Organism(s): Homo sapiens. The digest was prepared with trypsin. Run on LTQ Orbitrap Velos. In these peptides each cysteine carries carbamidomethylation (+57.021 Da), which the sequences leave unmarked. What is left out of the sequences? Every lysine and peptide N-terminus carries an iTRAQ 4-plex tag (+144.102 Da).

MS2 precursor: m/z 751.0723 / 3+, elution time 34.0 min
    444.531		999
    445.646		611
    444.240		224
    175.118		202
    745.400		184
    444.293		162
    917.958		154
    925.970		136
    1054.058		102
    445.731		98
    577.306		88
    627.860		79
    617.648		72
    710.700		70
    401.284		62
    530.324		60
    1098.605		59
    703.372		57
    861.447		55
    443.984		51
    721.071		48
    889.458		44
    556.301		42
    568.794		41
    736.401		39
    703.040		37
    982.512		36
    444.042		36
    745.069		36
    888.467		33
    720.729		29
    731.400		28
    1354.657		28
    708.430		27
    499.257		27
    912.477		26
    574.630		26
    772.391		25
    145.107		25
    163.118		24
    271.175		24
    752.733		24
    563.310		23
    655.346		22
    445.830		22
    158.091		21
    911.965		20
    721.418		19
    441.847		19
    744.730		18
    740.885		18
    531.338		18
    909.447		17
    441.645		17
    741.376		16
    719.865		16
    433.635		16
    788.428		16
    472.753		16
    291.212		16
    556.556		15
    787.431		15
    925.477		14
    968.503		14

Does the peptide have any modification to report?
No modification to report.

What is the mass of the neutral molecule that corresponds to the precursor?
The calculation (m/z − 1.00728) × 3 returns 2250.195 Da.

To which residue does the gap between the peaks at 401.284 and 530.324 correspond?
Delta = 129.040; match: glutamate (E) (residue mass 129.043).

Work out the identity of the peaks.
- whole tag, 145.107
- y1-NH3, 158.091
- y1, 175.118
- y2-NH3, 271.175
- y3, 401.284
- b6(2+), 499.257
- y4, 530.324
- b7-NH3(2+), 568.794
- b7(2+), 577.306
- y10(2+), 627.860
- b4, 708.430
- precursor-H2O(3+), 745.069
- precursor-NH3(3+), 745.400
- y12(2+), 772.391
- y6, 787.431
- b12(2+), 861.447
- y7, 888.467
- y14(2+), 889.458
- y15-NH3(2+), 909.447
- y15(2+), 917.958
- b13(2+), 925.970
- b14(2+), 982.512
- y9, 1098.605

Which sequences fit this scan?
KGPHCERPLTQEELLR, 90%

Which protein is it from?
Vacuolar protein sorting-associated protein 72 homolog (VPS72, Q15906), residues 159 to 174.

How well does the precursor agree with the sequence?
Using the theoretical m/z of 751.0788, one obtains an error of -8.7 ppm.

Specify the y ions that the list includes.
y1, y3, y4, y6, y7, y9, y10, y12, y14 and y15.